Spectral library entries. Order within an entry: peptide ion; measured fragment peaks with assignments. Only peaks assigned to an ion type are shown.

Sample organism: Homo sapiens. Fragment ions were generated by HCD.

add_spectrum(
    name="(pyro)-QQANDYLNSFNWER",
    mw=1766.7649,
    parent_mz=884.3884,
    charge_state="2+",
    ms2={120.081: (0.12, "imm F"), 136.075: (0.20, "imm Y"), 175.118: (0.64, "y1+"), 212.102: (0.17, "a2+"), 230.076: (0.14, "internal ND"), 240.097: (0.92, "b2+"), 301.113: (0.32, "internal AND"), 304.160: (0.19, "y2+"), 311.133: (0.28, "b3+"), 490.239: (0.24, "y3+"), 523.178: (0.39, "b5-NH3+"), 540.203: (0.94, "b5+"), 604.283: (0.25, "y4+"), 751.350: (0.23, "y5+"), 838.383: (0.52, "y6+"), 934.419: (0.16, "y7-H2O+"), 935.401: (0.24, "y7-NH3+"), 952.425: (1.00, "y7+"), 1065.508: (0.94, "y8+"), 1228.565: (0.50, "y9+")}
)
Confidence: 0.99

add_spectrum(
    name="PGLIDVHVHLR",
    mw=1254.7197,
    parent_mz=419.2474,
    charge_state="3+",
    ms2={110.072: (0.45, "imm H"), 127.087: (0.11, "a2+"), 143.118: (0.19, "internal GL-CO"), 155.082: (0.37, "b2+"), 171.113: (0.11, "internal GL"), 175.119: (0.28, "y1+"), 199.181: (0.08, "internal LI-CO"), 209.140: (0.14, "internal VH-CO"), 213.135: (0.04, "y3++"), 227.176: (0.03, "internal LI"), 229.118: (0.07, "internal ID"), 237.135: (0.37, "internal VH"), 240.170: (0.04, "a3+"), 251.150: (0.05, "internal HL"), 262.668: (0.05, "y4++"), 268.166: (0.22, "b3+"), 271.176: (0.03, "y2-NH3+"), 284.197: (0.04, "internal GLI"), 288.203: (0.15, "y2+"), 331.198: (0.55, "y5++"), 336.203: (0.07, "internal VHV"), 342.203: (0.06, "internal LID"), 350.219: (0.03, "internal VHL"), 352.162: (0.06, "internal DVH"), 366.706: (0.10, "b7++"), 380.732: (0.44, "y6++"), 399.223: (0.11, "internal GLID"), 408.235: (0.08, "y3-NH3+"), 425.262: (0.74, "y3+"), 438.246: (0.21, "y7++"), 465.247: (0.03, "internal IDVH"), 478.265: (0.07, "b5-H2O+"), 494.788: (0.26, "y8++"), 496.277: (0.25, "b5+"), 507.304: (0.04, "y4-NH3+"), 524.331: (1.00, "y4+"), 551.330: (0.10, "y9++"), 579.841: (0.33, "y10++"), 595.347: (0.05, "b6+"), 644.362: (0.04, "y5-NH3+"), 661.389: (0.57, "y5+"), 732.403: (0.04, "b7+"), 760.457: (0.19, "y6+"), 875.484: (0.48, "y7+"), 988.570: (0.12, "y8+")}
)
Confidence: 0.99